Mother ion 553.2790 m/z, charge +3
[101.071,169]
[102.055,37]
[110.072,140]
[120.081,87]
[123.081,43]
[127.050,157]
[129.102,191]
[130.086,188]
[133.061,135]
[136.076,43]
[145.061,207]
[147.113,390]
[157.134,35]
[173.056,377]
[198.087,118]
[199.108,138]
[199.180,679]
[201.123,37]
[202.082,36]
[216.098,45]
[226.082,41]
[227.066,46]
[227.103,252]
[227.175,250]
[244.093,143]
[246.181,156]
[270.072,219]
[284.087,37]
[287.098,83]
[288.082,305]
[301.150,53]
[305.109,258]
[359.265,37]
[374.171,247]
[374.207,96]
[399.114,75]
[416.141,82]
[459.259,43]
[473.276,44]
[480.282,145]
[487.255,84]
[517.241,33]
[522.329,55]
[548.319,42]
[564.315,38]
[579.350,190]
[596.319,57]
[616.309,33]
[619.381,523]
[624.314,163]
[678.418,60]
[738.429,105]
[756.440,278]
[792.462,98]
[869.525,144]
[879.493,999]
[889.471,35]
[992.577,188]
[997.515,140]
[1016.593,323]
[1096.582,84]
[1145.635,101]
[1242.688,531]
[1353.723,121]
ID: N[+0.9840]GDQPEFIHPYIVK [possible]; N[+0.9840]GDQPEFIHPYLVK [possible]
Observed mass: 1656.815 Da
Peak identities, taking the likeliest candidate: 101.071 -> immonium Q, 102.055 -> immonium E, 110.072 -> immonium H, 120.081 -> immonium F, 129.102 -> y1-H2O, 130.086 -> y1-NH3, 136.076 -> immonium Y, 145.061 -> a2, 147.113 -> y1, 173.056 -> b2, 199.108 -> internal PE-CO, 216.098 -> internal DQ-CO, 227.103 -> internal PE, 244.093 -> internal DQ, 246.181 -> y2, 270.072 -> b3-H2O, 288.082 -> b3, 359.265 -> y3, 374.171 -> internal PEF, 374.207 -> internal PYI, 399.114 -> b4-NH3, 416.141 -> b4, 473.276 -> internal PYIV, 487.255 -> internal PEFI, 522.329 -> y4, 564.315 -> y9-H2O++, 619.381 -> y5, 624.314 -> internal PEFIH, 756.440 -> y6, 869.525 -> y7, 1016.593 -> y8, 1145.635 -> y9, 1242.688 -> y10, 1353.723 -> y11-NH3

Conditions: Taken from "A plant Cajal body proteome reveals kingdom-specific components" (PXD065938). Species of origin: Nicotiana benthamiana. Conditions of this sample: material: leaf; extract: streptavidin-enriched biotinylated proteins; treatment: biotin labelling; method: Q Exactive HF, top7; pooled peak list. Protein cleavage by trypsin. Fragment peaks have been charge-reduced to 1+ wherever their charge could be determined.